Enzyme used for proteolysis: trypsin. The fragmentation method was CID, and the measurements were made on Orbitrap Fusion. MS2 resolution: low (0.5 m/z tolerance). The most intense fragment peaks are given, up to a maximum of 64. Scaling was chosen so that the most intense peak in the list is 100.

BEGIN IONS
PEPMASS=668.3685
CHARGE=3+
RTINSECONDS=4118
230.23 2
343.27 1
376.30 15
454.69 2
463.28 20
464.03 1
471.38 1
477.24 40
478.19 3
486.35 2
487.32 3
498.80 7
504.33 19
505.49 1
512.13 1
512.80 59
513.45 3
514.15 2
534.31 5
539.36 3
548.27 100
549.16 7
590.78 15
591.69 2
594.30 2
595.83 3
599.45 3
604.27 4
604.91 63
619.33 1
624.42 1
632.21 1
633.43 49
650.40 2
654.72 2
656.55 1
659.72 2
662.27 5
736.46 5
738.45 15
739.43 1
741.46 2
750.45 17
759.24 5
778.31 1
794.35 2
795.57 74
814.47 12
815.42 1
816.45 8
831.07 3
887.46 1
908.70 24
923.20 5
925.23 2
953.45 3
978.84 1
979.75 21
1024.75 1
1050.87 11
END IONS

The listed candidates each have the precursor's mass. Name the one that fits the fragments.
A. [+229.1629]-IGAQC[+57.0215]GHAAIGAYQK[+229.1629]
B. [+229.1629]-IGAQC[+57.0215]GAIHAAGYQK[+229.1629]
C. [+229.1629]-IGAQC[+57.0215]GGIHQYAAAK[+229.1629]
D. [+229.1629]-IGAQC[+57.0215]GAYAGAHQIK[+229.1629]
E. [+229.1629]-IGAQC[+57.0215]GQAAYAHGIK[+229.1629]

Option A: [+229.1629]-IGAQC[+57.0215]GHAAIGAYQK[+229.1629]. Matching b and y ions: 24 for A, 14 for B, 9 for C, 13 for D and 9 for E.

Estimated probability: 99%
Interpreted peaks:
mz,ion
376.30,y1
477.24,b7++
487.32,y2-NH3
504.33,y2
505.49,y2 13C
512.80,b8++
539.36,b9-H2O++
548.27,b9++
595.83,b10-H2O++
599.45,b4
604.91,b10++
633.43,b11++
738.45,y4
739.43,y4 13C
750.45,b13++
759.24,b5
795.57,y5
814.47,b14++
816.45,b6
831.07,y14++
908.70,y6
953.45,b7
979.75,y7
1050.87,y8